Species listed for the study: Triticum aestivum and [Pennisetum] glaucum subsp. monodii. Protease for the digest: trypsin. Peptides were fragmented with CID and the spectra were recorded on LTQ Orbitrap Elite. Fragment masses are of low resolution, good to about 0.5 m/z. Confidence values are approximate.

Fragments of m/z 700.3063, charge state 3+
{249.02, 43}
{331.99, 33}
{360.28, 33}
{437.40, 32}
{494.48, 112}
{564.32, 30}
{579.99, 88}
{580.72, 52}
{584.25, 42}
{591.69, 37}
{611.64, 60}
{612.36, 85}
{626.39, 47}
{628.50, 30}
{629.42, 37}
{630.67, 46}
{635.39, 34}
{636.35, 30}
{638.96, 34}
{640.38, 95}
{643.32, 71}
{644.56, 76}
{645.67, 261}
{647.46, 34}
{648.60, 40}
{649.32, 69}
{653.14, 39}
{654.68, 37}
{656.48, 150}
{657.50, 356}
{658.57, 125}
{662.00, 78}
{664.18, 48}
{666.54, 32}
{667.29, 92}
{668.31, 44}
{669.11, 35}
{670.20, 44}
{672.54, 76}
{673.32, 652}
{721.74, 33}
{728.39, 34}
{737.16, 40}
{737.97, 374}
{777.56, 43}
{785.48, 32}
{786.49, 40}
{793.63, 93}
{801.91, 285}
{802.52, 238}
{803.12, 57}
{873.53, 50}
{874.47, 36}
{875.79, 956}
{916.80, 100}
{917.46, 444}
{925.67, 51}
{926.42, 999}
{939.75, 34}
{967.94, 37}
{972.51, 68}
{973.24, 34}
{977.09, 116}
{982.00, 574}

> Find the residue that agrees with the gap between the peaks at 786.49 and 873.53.
The gap comes to 87.04. The residue that fits is serine (S), residue mass 87.03.

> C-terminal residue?
R, that is, arginine.

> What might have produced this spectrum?
M[Oxidation]TTFEEGERESEYGYVR
Confidence in the match: confident

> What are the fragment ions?
y4 494.48, y6 786.49, y7 873.53, y9^2 579.99, y13^2 801.91, y14^2 875.79, b2 249.02, b5 626.39, b12^2 721.74, y5-NH3 640.38, b11^2 or y5 657.50

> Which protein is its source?
V-type proton ATPase catalytic subunit A (LOC780589, A0A3B6SRR2, Triticum aestivum), residues 64 to 80; it is shared, with other genes numbering 3.

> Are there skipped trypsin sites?
Cleavage did not occur after R9; the total is 1.